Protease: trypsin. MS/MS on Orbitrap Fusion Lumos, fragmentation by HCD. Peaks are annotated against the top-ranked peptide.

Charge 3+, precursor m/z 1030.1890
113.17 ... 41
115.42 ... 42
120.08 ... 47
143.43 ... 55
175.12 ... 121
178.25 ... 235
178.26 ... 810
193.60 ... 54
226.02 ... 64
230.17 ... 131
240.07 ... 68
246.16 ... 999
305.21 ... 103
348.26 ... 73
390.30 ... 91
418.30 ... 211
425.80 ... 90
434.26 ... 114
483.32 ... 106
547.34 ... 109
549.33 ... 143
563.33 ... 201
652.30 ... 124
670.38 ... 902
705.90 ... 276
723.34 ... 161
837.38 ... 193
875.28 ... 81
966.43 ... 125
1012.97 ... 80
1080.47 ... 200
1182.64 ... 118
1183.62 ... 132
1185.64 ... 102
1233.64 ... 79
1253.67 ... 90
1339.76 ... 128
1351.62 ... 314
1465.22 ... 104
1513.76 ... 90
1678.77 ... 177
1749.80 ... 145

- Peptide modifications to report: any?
  Yes, record a TMTpro tag on the N-terminus, a TMTpro tag on K2 and carbamidomethylation on C4.

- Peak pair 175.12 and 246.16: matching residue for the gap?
  Between the peaks lies a gap of 71.04, matching alanine (A), for which the residue mass is 71.04.

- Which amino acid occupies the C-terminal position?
  That is arginine (R).

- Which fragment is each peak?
  - 246.16: y2
- 670.38: b6^2
- 1351.62: y13
- 705.90: b7^2
- 418.30: b1
- 563.33: b4^2
- 1080.47: y10
- 837.38: y8
- 1678.77: y16
- 723.34: y7
- 1749.80: y17
- 1183.62: b16^2
- 1339.76: b6
- 966.43: y9
- 652.30: y6
- 175.12: y1
- 483.32: b3^2
- 305.21: cleaved tag
- 390.30: a1
- 425.80: b2^2
- 120.08: imm. F

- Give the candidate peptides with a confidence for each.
  #1 (tmtpro)-IK(tmtpro)DC(cam)VDAPTEGTLNENASFGDAR, 99%